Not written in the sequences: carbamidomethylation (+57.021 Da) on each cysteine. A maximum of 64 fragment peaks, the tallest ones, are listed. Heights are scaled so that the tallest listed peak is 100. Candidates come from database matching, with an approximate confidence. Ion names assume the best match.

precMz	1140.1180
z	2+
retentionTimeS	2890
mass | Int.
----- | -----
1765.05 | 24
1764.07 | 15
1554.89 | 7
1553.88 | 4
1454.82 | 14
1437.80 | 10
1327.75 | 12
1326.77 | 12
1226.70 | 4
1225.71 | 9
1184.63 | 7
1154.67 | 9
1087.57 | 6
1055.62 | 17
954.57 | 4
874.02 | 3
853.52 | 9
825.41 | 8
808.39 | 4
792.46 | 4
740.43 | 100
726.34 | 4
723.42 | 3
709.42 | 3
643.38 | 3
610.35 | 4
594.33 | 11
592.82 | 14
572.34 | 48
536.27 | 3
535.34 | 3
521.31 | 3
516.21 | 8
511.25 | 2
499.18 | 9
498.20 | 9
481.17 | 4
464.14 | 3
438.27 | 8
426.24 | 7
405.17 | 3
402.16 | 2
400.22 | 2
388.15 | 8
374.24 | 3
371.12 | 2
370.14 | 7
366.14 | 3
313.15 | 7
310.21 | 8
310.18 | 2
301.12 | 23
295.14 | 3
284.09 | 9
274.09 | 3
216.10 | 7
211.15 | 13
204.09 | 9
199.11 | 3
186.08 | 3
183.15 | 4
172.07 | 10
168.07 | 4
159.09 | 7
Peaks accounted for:
* 374.24 = y(3) +NLK
* 572.34 = y(5) +PT
* 643.38 = y(6) +A
* 740.43 = y(7) +P
* 853.52 = y(8) +I
* 954.57 = y(9) +T
* 1055.62 = y(10) +T
* 1154.67 = y(11) +V
* 1225.71 = y(12) +A
* 1326.77 = y(13) +T
* 1454.82 = y(14) +Q
* 1553.88 = y(15) +V
* 172.07 = b(2) +NG
* 301.12 = b(3) +E
* 388.15 = b(4) +S
* 516.21 = b(5) +Q
* 726.34 = b(7) +PL
* 825.41 = b(8) +V
* 1437.80 = y(14)-NH3
* 874.02 = y(17)-NH3 2+
* 284.09 = b(3)-NH3
* 370.14 = b(4)-H2O
* 371.12 = b(4)-NH3
* 498.20 = b(5)-H2O
* 499.18 = b(5)-NH3
* 808.39 = b(8)-NH3
* 183.15 = internal PL-CO
* 199.11 = internal PT
* 211.15 = internal PL
* 216.10 = internal SQ
* 295.14 = internal SQP-H2O
* 310.21 = internal PLV
* 313.15 = internal SQP
* 402.16 = internal GESQ
* 426.24 = internal SQPL
* 438.27 = internal QPLV
* 594.33 = internal PAPTNL
* 610.35 = internal PLVQTA
Hits:
- NGESQPLVQTAVTTIPAPTNLK (confident, 99%)
Mods: none
Calculated monoisotopic mass: 2278.2169 Da
Matched intensity: 73%
Bonds covered: 16 of 21
Residues whose order the peaks leave open: N1-G2, P6-L7, P18-T19, N20-K22

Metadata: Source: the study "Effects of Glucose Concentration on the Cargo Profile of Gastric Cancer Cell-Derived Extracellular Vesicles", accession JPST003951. Derived from Mus musculus. Enzymatic digestion was performed using trypsin. Instrument | Q Exactive.